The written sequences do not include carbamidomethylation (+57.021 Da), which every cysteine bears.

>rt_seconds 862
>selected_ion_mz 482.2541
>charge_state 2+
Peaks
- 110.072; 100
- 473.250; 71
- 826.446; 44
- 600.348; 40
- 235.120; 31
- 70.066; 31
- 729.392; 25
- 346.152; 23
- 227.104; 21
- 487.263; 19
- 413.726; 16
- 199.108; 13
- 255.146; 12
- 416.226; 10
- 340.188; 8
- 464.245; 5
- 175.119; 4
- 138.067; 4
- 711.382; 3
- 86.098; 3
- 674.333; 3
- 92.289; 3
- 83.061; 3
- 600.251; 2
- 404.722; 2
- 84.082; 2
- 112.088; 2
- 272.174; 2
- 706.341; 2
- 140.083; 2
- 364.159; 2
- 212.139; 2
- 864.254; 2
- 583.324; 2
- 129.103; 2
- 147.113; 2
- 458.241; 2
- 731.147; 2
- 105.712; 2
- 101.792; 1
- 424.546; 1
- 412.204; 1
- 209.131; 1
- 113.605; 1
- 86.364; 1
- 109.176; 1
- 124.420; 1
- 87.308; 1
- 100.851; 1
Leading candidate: HPELAGSPR
Posterior probability: 99%
PTMs: none
Molecular formula: C41H66N14O13
Calculated mass: 962.4934 Da
Mass error: +0.3 ppm
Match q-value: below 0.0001
Taxon: Gibberella zeae
Observed mass: 962.494 Da
Order taken from the database: G6-S7
Assignments: immonium P (70.07), immonium L/I (86.10), immonium H (110.07), immonium R-NH3 (112.09), y1 (175.12), int. PE-CO (199.11), int. PE (227.10), b2 (235.12), y2-NH3 (255.15), y2 (272.17), int. PEL (340.19), b3-H2O (346.15), b3 (364.16), y8-H2O++ (404.72), y8++ (413.73), y4 (416.23), precursor-H2O++ (473.25), y5 (487.26), y6-NH3 (583.32), y6 (600.35), b7-H2O (674.33), y7-H2O (711.38), y7 (729.39), y8 (826.45)

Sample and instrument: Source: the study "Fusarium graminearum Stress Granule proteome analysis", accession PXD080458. The specimen is from Fusarium graminearum. Experimental condition: extract: stress granule-enriched fraction. Enzyme used for proteolysis: trypsin. The data come from Q Exactive.